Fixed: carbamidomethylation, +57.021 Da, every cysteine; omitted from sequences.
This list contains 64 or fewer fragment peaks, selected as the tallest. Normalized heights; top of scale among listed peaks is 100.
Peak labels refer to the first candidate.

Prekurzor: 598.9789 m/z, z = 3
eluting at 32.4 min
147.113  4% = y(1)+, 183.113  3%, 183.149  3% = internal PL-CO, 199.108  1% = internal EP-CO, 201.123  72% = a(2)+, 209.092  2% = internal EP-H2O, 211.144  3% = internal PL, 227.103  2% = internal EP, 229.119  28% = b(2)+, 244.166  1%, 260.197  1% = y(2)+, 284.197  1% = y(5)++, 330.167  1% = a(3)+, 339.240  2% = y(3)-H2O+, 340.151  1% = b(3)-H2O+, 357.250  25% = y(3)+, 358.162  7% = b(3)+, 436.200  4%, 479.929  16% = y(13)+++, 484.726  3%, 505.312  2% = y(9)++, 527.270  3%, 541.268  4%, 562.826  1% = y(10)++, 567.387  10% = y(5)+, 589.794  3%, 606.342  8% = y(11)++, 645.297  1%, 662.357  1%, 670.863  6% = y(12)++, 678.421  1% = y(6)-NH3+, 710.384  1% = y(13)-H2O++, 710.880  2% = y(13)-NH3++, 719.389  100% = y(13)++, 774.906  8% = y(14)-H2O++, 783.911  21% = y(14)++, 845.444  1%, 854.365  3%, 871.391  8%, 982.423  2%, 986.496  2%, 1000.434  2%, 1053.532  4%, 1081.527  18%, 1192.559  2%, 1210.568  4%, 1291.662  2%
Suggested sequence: DLEPESDRSAQPLPLK (confidence 0.99)
Mods: none
Chemical formula: C77H127N21O28
Taxon: Homo sapiens
Order not shown by the fragments: D1-L2, R8-Q11, P12-L13

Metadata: The study's record names Homo sapiens and Mus musculus. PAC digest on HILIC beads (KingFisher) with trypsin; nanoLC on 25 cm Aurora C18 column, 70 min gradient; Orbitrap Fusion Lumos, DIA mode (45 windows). Experimental condition: genotype: JMJD5 catalytically dead mutant. Protease for the digest: trypsin. Tandem mass spectra were obtained on Orbitrap Fusion Lumos by means of HCD fragmentation.